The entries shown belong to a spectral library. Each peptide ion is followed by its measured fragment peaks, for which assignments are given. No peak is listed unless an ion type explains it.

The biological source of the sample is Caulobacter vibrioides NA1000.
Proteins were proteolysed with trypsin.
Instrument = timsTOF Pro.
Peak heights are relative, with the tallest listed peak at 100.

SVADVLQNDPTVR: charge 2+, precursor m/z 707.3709
213.158 2 internal VL
215.101 2 internal DV
258.143 6 b3
274.185 3 y2
286.139 11 internal VAD
328.184 3 internal DVL
355.160 21 b4-18
373.171 54 b4
375.235 3 y3
385.207 3 internal VADV
399.223 5 internal ADVL
444.243 22 a5
454.230 29 b5-18
455.261 4 y4-17
456.248 5 internal DVLQ
471.216 4 internal LQND
471.752 8 y8^2
472.239 44 b5
472.286 86 y4
521.283 2 y9^2
557.330 9 a6
567.311 16 b6-18
570.283 7 y5-17
585.323 22 b6
587.314 29 y5
614.320 7 y11^2
684.328 4 y6-17
695.370 4 b7-18
698.363 5 p-18^2
701.356 72 y6
713.381 10 b7
811.396 3 y7-18
812.387 15 y7-17
827.426 3 b8
829.415 100 y7
924.445 3 b9-18
925.479 12 y8-17
942.451 9 b9
942.497 83 y8
1041.562 21 y9
1139.572 3 y10-17
1156.586 23 y10
1227.632 15 y11
P(correct): 99%

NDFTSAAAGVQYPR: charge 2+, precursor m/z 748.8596
377.146 40 b3
435.237 29 y3
563.290 23 y4
565.230 24 b5
618.254 17 b6-18
719.390 100 y6
778.338 9 b8
790.420 24 y7
861.458 30 y8
P(correct): 99%

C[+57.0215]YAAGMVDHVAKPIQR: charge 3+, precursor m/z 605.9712
296.105 46 a2
324.100 18 b2
331.141 2 internal AAGM
352.162 1 internal VDH
356.729 1 y6^2
377.128 2 b3-18
395.137 21 b3
423.198 1 internal DHVA
466.176 4 b4
496.288 2 y4-17
513.313 23 y4
523.197 2 b5
599.964 9 p-18^3
641.409 10 y5
695.425 3 y6-17
712.447 33 y6
737.892 1 y14-18^2
811.512 12 y7
850.319 2 b8-18
948.574 19 y8
987.380 3 b9-18
1063.605 17 y9
1162.665 11 y10
1332.719 4 y12-18
1350.730 40 y12
1403.757 7 y13-18
1421.768 44 y13
1492.805 100 y14
1655.864 19 y15
1815.903 17 p
P(correct): 99%

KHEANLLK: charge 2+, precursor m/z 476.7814
266.161 6 b2
315.129 6 internal EAN
347.186 6 b6^2
373.279 4 y3
395.203 4 b3
449.214 3 b4-17
452.185 10 internal HEAN
466.237 4 b4
558.359 16 y5
563.253 14 b5-17
580.282 11 b5
665.370 16 a6
669.395 6 y6-18
675.360 3 b6-18
676.330 12 b6-17
687.405 59 y6
693.366 45 b6
788.432 4 b7-18
789.421 6 b7-17
806.446 16 b7
824.463 100 y7
952.559 45 p
P(correct): 99%

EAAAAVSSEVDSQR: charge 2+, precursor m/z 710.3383
214.119 4 internal AAA
272.123 26 b3
285.155 11 internal AAAA
303.178 4 y2
325.150 46 b4-18
343.163 29 b4
386.202 5 a5
390.209 23 y3
396.184 45 b5-18
414.199 76 b5
485.274 21 a6
488.214 4 y4-17
495.259 14 b6-18
505.233 15 y4
513.266 16 b6
601.299 7 y12-18^2
604.307 21 y5
610.298 3 y12^2
610.803 5 y12^2 iso1
687.324 3 b8
701.839 3 p-17^2
733.344 34 y6
798.355 3 b9-18
802.361 5 y7-18
816.376 3 b9
820.379 53 y7
889.393 8 y8-18
907.410 100 y8
988.476 3 y9-18
1006.478 97 y9
1059.495 3 y10-18
1077.511 58 y10
1117.510 3 b12
1148.547 8 y11
P(correct): 99%